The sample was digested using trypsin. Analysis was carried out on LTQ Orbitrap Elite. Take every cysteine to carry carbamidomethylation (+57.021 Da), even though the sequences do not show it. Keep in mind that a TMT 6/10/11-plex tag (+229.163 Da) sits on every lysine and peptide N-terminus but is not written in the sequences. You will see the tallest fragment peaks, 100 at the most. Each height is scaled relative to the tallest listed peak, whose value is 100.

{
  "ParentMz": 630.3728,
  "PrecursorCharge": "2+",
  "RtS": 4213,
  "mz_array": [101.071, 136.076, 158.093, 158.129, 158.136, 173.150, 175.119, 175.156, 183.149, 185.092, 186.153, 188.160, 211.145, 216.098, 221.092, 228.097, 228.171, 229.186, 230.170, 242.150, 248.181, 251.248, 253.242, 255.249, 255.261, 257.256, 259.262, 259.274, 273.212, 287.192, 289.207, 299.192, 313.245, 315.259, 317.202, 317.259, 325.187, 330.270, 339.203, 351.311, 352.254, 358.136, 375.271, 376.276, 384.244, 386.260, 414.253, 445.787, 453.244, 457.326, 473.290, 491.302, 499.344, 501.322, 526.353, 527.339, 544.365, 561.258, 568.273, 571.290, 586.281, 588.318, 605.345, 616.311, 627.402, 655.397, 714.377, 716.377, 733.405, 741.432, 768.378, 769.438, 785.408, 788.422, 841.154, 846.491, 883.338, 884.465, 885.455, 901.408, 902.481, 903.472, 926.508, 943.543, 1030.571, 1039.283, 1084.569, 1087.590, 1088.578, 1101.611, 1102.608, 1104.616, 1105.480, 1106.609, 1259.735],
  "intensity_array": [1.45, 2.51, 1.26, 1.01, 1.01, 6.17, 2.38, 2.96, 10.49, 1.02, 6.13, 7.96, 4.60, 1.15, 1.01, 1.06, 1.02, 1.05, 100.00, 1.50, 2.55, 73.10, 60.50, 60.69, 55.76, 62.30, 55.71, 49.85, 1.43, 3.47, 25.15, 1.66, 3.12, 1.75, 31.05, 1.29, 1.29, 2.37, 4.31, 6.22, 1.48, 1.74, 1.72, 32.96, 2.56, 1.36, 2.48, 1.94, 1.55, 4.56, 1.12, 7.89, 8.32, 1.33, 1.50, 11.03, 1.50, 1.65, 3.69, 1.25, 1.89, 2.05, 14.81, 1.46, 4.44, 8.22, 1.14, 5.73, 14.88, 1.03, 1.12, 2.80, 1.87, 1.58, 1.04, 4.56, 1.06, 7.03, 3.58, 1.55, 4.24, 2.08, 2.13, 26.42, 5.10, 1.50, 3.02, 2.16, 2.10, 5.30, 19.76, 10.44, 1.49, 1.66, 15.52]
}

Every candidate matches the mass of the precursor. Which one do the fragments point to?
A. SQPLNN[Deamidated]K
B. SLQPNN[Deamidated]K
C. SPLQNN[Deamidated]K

Choose C, SPLQNN[Deamidated]K. Ion types: b and y; matched: 8 for A, 8 for B and 12 for C.

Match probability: 99%
Fragment ions: imm. Q = 101.071, intact tag = 230.170, a1 = 289.207, b1 = 317.202, PLQ internal = 339.203, QNN[Deamidated] internal = 358.136, y1 = 376.276, a2 = 386.260, b2 = 414.253, PLQN internal = 453.244, y2-18 = 473.290, y2 = 491.302, a3 = 499.344, b3 = 527.339, PLQNN[Deamidated] internal = 568.273, y3-17 = 588.318, y3 = 605.345, a4 = 627.402, b4 = 655.397, y4-17 = 716.377, y4 = 733.405, b5 = 769.438, y5 = 846.491, b6 = 884.465, y6-17 = 926.508, y6 = 943.543, precursor = 1259.735